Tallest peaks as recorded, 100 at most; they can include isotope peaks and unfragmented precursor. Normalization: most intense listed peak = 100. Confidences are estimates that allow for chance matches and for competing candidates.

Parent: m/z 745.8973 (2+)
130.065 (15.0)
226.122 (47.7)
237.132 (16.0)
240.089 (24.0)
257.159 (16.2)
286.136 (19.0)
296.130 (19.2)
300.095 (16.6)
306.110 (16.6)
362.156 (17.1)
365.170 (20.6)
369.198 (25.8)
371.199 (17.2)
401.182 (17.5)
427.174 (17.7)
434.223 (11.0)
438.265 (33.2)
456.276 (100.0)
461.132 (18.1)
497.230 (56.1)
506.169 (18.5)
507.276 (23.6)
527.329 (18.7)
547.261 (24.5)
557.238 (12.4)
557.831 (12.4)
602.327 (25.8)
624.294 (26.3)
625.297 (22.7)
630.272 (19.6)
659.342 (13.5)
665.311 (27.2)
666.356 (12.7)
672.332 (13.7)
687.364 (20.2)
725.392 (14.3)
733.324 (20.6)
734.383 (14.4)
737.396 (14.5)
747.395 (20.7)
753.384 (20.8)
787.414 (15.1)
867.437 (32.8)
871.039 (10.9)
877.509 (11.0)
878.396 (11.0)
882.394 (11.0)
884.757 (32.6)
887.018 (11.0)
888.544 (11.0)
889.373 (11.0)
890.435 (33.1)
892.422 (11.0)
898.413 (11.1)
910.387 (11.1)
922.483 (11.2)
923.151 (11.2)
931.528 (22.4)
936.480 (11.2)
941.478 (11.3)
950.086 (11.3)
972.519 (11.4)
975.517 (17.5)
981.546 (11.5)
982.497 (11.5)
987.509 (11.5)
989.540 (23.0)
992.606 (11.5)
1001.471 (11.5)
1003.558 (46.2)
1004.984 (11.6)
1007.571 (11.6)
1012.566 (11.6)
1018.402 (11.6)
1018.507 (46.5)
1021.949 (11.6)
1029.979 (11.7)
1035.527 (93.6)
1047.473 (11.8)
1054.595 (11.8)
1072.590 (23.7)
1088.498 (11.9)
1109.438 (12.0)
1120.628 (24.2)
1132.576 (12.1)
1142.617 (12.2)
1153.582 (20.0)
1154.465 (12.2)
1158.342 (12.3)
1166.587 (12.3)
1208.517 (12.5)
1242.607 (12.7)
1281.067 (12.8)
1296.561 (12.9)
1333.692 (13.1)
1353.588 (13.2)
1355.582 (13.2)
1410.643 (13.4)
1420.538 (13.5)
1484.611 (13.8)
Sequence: IEQPPTSNPAPQIV - 0.99
Molecular formula: C66H107N17O22 | Monoisotopic mass: 1489.7777 Da | Precursor error: +1.6 ppm | Bonds covered: 7 of 13 | Protein: NEDD4 family-interacting protein 2 (NDFIP2, Q9NV92) | Precursor neutral mass: 1489.780 Da
Peak labels: 527.33 [y5], 1120.63 [y11], 371.20 [b3], 666.36 [b6], 753.38 [b7], 867.44 [b8], 1035.53 [b10], 1132.58 [b11], 1018.51 [b10-NH3], 1242.61 [b12-H2O], 725.39 [a7], 737.40 [precursor-NH3++]

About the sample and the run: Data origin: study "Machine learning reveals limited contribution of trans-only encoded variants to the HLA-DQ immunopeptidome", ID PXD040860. Derived from Homo sapiens. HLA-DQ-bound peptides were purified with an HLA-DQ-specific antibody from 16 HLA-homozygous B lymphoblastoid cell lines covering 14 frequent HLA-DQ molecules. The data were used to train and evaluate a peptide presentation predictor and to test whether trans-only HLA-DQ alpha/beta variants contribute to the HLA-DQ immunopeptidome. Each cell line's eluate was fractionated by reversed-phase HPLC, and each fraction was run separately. Sample details: run type: fraction series; strain: IHW09093; material: HLA-homozygous B lymphoblastoid cells; medium: RPMI with 15% fetal bovine serum and sodium pyruvate; extract: HLA-DQ-bound peptides (SPVL3 antibody affinity eluate); fraction: RP-HPLC fraction 19. There was no protease digestion in this experiment. Recorded on TripleTOF 5600.